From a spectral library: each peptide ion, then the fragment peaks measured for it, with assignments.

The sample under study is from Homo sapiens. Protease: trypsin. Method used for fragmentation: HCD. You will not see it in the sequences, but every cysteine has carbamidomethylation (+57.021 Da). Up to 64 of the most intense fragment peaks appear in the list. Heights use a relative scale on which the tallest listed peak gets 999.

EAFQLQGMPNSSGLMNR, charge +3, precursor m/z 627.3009
120.082	439	imm. F
165.103	70	?
167.082	89	?
173.093	71	a2
175.120	86	y1
183.077	63	b2-H2O
184.109	89	int(PN-CO)
186.088	32	int(QG)
201.088	133	b2
212.104	459	int(PN)
242.151	97	int(QL)
272.136	55	y2-NH3
276.136	347	int(FQ)
281.126	61	int(PNS-H2O)
289.161	95	y2
299.136	151	int(PNS)
299.173	131	int(LQG)
302.151	78	?
317.130	58	int(QGM)
330.145	113	b3-H2O
341.147	53	?
347.172	143	int(AFQ)
348.154	45	b3
351.132	31	?
353.183	61	?
369.143	59	?
370.210	66	int(QLQ)
387.694	55	?
403.179	70	y3-NH3
410.203	102	?
420.203	277	y3
458.206	190	b4-H2O
470.725	56	?
476.218	97	b4
479.236	219	y9-H2O(2+)
479.730	300	y9-NH3(2+)
488.240	793	y9(2+)
533.294	131	y4
551.334	86	?
571.290	142	b5-H2O
589.304	78	b5
590.310	693	y5
646.322	55	?
677.342	502	y6
679.342	51	?
728.352	55	?
739.346	50	?
746.371	75	y7-H2O
756.368	207	b7-H2O
758.364	61	y14-NH3(2+)
764.375	649	y7
774.380	264	b7
860.405	78	y8-H2O
861.393	128	y8-NH3
878.418	458	y8
880.415	60	?
888.396	81	b8-NH3
889.398	87	b8-NH3 13C
905.424	82	b8
940.439	31	?
957.459	114	y9-H2O
958.451	283	y9-NH3
975.472	999	y9
1163.534	88	y11
Probability: 99%

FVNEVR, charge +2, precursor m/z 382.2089
120.073	33	?
120.081	754	imm. F
129.102	14	?
131.082	18	?
140.286	12	?
167.181	15	?
175.120	161	y1
191.635	17	?
205.312	17	?
219.150	528	a2
244.093	25	int(NE)
247.145	47	b2
257.163	28	y2-NH3
261.930	19	?
261.957	18	?
263.811	18	?
274.187	282	y2
343.162	41	int(VNE)
374.219	22	?
403.232	34	y3
416.262	34	?
500.248	98	y4-NH3
517.274	999	y4
583.879	25	?
604.326	123	?
616.341	249	y5
696.741	23	?
705.003	29	?
Probability: 99%

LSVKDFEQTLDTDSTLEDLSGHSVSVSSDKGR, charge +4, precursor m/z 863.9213
101.071	137	imm. Q
120.081	254	imm. F
129.102	182	?
136.075	144	?
173.127	189	a2
187.144	117	int(TL-CO)
201.123	251	b2
215.139	99	int(TL)
217.082	177	int(DT)
229.118	122	int(LD)
282.180	116	b3-H2O
330.166	140	int(TLD)
360.233	345	y3
418.727	121	?
474.246	187	b8(2+)
515.763	462	b9-H2O(2+)
524.767	252	b9(2+)
572.305	118	b10-H2O(2+)
591.965	116	?
608.302	107	y12(2+)
638.821	143	b11(2+)
649.321	257	y6
651.824	205	y13(2+)
689.343	119	b12(2+)
690.378	167	b6
708.362	227	y14(2+)
746.856	104	b13(2+)
748.379	132	?
765.881	245	y15(2+)
766.379	315	y15(2+) 13C
819.421	292	b7
821.397	159	y16-H2O(2+)
828.776	246	?
829.430	158	?
830.398	752	y16(2+)
835.424	411	y8
855.401	137	?
859.914	98	?
886.941	633	y17(2+)
934.495	151	y9
937.464	386	y18(2+)
947.485	362	b8
980.979	696	y19(2+)
1021.518	217	y10
1030.511	354	b9-H2O
1038.495	585	y20(2+)
1048.529	378	b9
1051.514	99	?
1052.163	108	?
1052.483	107	?
1080.015	115	y21-H2O(2+)
1080.502	147	y21-NH3(2+)
1089.020	594	y21(2+)
1129.013	102	?
1137.518	233	y22-H2O(2+)
1146.530	999	y22(2+)
1161.590	147	?
1162.633	164	?
1203.074	221	y23(2+)
1215.586	125	y12
1254.108	187	?
1254.590	156	?
1276.641	167	b11
1302.628	133	y13
Probability: 99%